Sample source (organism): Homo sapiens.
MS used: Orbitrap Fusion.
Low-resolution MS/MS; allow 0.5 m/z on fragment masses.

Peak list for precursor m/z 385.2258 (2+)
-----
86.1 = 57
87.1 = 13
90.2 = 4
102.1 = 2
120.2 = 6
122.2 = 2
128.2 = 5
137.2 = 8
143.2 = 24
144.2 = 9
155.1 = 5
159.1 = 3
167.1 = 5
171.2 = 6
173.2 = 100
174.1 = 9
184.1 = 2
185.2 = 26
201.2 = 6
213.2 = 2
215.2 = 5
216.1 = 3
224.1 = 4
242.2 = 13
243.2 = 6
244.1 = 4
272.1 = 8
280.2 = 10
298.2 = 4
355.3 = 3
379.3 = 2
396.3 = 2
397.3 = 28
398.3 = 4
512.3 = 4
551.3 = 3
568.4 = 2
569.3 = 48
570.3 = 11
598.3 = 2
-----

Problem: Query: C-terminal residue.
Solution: R (arginine).

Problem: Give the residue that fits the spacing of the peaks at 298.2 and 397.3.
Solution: The two peaks differ by 99.1; this matches valine (V), residue mass 99.1.

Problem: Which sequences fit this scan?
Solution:
  SLGDVLR[+10.0083] 99%

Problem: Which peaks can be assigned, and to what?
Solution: 86.1: immonium L/I, 167.1: y1-H2O, 173.2: a2, 185.2: y1, 201.2: b2, 280.2: y2-H2O, 298.2: y2, 355.3: b4-H2O, 379.3: y3-H2O, 397.3: y3, 398.3: y3+i, 512.3: y4, 551.3: y5-H2O, 569.3: y5, 570.3: y5+i

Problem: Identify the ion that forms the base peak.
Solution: The annotation at m/z 173.2 is a2, which stands for the first 2 residues (SL), charge 1+, minus CO.

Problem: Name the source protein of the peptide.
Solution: Translation initiation factor eIF2B subunit epsilon (EIF2B5, Q13144), residues 130 to 136.